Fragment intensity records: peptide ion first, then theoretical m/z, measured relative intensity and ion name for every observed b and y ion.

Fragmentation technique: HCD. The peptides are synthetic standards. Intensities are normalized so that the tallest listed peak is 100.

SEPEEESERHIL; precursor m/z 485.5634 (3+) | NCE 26
132.102 5 y1
217.082 18 b2
245.186 2 y2
506.757 3 y8²⁺
538.346 2 y4
571.278 5 y9²⁺
619.804 100 y10²⁺
754.421 2 y6
883.463 2 y7
1012.506 5 y8
1141.548 2 y9

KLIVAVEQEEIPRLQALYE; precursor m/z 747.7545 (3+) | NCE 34
148.060 66 y1
242.186 7 b2
311.124 100 y2
355.270 20 b3
424.208 2 y3
454.339 20 b4
505.798 4 b9²⁺
525.376 23 b5
570.319 2 b10²⁺
624.444 26 b6
753.487 14 b7
809.980 3 b14²⁺
874.009 18 b15²⁺
881.545 7 b8
909.528 35 b16²⁺
966.070 20 b17²⁺
989.541 27 y8
1000.539 4 y17²⁺
1010.588 6 b9
1047.602 1 b18²⁺
1057.081 4 y18²⁺
1102.625 3 y9
1139.631 11 b10
1252.715 6 b11

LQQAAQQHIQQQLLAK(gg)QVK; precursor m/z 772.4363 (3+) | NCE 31
147.113 18 y1
242.150 100 b2
246.181 12 y2
370.208 18 b3
374.240 16 y3
441.246 13 b4
616.378 26 y4
637.834 9 b11²⁺
687.415 47 y5
701.863 12 b12²⁺
774.454 15 y12²⁺
800.499 45 y6
838.484 9 y13²⁺
905.459 17 b8
913.583 24 y7
938.032 54 y15²⁺
973.550 82 y16²⁺
1037.579 85 y17²⁺
1041.641 11 y8
1101.609 9 y18²⁺
1169.700 17 y9
1297.759 21 y10

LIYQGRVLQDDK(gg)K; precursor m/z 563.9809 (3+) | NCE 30
147.113 2 y1
227.175 9 b2
389.251 12 y2
504.278 3 y3
558.312 1 y8²⁺
586.823 13 y9²⁺
619.305 3 y4
650.852 13 y10²⁺
651.346 8 b11²⁺
732.384 100 y11²⁺
747.363 2 y5
788.926 13 y12²⁺

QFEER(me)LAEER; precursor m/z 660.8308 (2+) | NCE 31
175.119 52 y1
304.162 100 y2
394.225 20 y6²⁺
458.746 38 y7²⁺
504.241 8 y4
617.325 21 y5
1017.500 66 b8
1146.543 33 b9